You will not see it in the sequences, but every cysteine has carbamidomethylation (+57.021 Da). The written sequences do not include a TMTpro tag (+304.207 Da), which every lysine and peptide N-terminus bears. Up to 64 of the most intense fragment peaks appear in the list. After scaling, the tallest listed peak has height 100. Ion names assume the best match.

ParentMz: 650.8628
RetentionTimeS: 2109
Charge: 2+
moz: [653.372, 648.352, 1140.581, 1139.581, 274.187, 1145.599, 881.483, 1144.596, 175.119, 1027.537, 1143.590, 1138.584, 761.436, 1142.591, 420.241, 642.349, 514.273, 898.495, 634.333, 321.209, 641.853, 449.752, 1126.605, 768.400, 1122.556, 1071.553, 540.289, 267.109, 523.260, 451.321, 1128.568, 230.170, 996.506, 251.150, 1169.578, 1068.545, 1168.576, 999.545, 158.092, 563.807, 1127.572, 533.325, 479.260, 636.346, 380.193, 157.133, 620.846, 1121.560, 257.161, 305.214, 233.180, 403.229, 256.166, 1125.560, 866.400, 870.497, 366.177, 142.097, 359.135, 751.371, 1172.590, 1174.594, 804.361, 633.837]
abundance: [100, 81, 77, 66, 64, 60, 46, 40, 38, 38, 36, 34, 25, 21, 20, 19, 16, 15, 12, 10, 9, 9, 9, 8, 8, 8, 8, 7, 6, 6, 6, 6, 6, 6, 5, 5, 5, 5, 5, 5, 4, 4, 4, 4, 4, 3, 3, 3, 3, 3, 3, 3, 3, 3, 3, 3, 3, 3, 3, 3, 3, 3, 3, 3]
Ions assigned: 175.12: y(1) +R, 274.19: y(2) +V, 403.23: y(3) +E, 540.29: y(4) +H, 653.37: y(5) +I, 768.40: y(6) +D, 881.48: y(7) +I, 420.24: b(1) +D, 533.33: b(2) +I, 648.35: b(3) +D, 761.44: b(4) +I, 898.50: b(5) +H, 449.75: b(5)²⁺, 1027.54: b(6) +E, 514.27: b(6)²⁺, 1126.61: b(7) +V, 563.81: b(7)²⁺, 158.09: y(1)-NH3, 257.16: y(2)-NH3, 523.26: y(4)-NH3, 636.35: y(5)-NH3, 751.37: y(6)-NH3, 870.50: a(5), 999.55: a(6), 641.85: prec-H2O²⁺, 642.35: prec-NH3²⁺, 251.15: IH internal, 267.11: HE internal, 366.18: DIH internal, 380.19: IHE internal, 479.26: IDIH internal, 305.21: intact tag
First choice: DIDIHEVR
Est. probability: 0.99
Mods: only the fixed ones
Chemical formula: C50[13C]7H94N14[15N]2O18
Calculated monoisotopic mass: 1299.7108 Da
Error: +0.2 ppm
Share of listed intensity explained: 56%
Bond coverage: 7 of 7
Protein match: Heterogeneous nuclear ribonucleoprotein U (Hnrnpu, Q8VEK3)
Protein positions: 329-336
Organism: Mus musculus
Order not shown by the fragments: none

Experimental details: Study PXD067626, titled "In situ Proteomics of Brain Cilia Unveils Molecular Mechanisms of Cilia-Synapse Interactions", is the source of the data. The analysed material came from Mus musculus. Proteins were digested with trypsin. Fragmented using HCD.